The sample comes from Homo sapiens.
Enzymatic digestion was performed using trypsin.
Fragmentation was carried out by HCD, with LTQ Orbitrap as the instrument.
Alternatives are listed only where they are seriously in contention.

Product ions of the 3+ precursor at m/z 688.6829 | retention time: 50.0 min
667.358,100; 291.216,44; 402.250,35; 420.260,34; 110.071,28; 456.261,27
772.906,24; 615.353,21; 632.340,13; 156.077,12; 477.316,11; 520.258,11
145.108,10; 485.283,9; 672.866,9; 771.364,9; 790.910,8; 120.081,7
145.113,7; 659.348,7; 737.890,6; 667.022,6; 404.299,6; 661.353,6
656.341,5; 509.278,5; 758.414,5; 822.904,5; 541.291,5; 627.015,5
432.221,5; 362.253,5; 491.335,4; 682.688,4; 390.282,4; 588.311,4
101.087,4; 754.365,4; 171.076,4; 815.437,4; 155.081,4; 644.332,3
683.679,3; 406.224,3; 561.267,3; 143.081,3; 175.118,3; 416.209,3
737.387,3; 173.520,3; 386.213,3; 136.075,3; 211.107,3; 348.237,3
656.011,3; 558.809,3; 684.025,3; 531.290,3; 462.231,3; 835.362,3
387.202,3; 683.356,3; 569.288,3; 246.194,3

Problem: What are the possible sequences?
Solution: [+144.1021]-M[+15.9949]LDAEDIVGTARPDEK[+144.1021]
Conf.: 99%

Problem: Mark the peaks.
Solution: y1 +K[+144.1021] 291.216 | y2 +E 420.260 | y4 +PD 632.340 | y8(2+) 509.278 | y9(2+) +V 558.809 | y10(2+) +I 615.353 | y11(2+) +D 672.866 | y12(2+) +E 737.387 | y13(2+) +A 772.906 | b3 +[+144.1021]-M[+15.9949]LD 520.258 | b6 +AED 835.362 | b14(2+) 822.904 | y2-H2O 402.250 | y5-NH3(2+) 386.213 | b3-CH4SO 456.261 | b5-CH4SO 656.341 | b6-CH4SO 771.364 | prec-CH4SO(3+) 667.358 | prec-H2O(3+) 682.688 | tag ion 145.108

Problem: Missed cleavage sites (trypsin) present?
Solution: It has none.

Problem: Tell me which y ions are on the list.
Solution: y1, y2, y4, y8, y9, y10, y11, y12 and y13.

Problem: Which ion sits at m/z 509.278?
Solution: m/z 509.278 corresponds to y8(2+), i.e. the last 8 residues (GTARPDEK), charge 2+.

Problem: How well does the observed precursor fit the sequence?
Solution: The deviation from the calculated m/z of 688.6889 is -8.7 ppm.